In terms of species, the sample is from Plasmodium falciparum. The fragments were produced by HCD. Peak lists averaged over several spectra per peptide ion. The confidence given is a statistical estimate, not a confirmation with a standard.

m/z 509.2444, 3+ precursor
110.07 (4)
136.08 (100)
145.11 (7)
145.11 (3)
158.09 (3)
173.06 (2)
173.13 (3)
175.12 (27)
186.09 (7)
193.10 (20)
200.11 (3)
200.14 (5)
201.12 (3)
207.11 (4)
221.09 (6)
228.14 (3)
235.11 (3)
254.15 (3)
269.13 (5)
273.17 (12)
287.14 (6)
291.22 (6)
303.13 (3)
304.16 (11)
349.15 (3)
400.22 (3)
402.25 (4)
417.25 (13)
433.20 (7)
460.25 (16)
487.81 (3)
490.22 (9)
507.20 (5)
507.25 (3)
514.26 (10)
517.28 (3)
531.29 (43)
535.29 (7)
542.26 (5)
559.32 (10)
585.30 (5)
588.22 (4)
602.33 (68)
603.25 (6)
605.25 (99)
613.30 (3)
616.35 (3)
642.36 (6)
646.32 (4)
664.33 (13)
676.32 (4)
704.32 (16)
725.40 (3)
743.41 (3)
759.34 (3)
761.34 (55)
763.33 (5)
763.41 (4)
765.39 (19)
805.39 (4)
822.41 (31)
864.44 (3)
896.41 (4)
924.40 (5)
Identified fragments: y1 +R at 175.12 | y2 +E at 304.16 | y3 +I at 417.25 | y4 +N at 531.29 | y5 +A at 602.33 | y6 +Y at 765.39 | y7 +G at 822.41 | b1 +[iTRAQ4plex]-Q at 273.17 | b2 +C[Carbamidomethyl] at 433.20 | b3 +G at 490.22 | b4 +D at 605.25 | b5 +V at 704.32 | b6 +G at 761.34 | b7 +Y at 924.40 | y1-NH3 at 158.09 | y2-NH3 at 287.14 | y3-NH3 at 400.22 | y4-NH3 at 514.26 | y5-NH3 at 585.30 | y7-NH3 at 805.39 | b4-NH3 at 588.22 | a5 at 676.32 | a7 at 896.41 | GD internal at 173.06 | AN internal at 186.09 | GY-CO internal at 193.10 | NI-CO internal at 200.14 | YA-CO internal at 207.11 | GY internal at 221.09 | NI internal at 228.14 | YA internal at 235.11 | YAN internal at 349.15 | imm Y at 136.08 | cleaved tag at 145.11
Candidate: [iTRAQ4plex]-QC[Carbamidomethyl]GDVGYANIER
Est. probability: 0.99
Modifications: an iTRAQ 4-plex tag on the N-terminus and carbamidomethylation on C2
Chemical formula: C60[13C]3H100N19[15N]O22S
Bond coverage: 11 of 11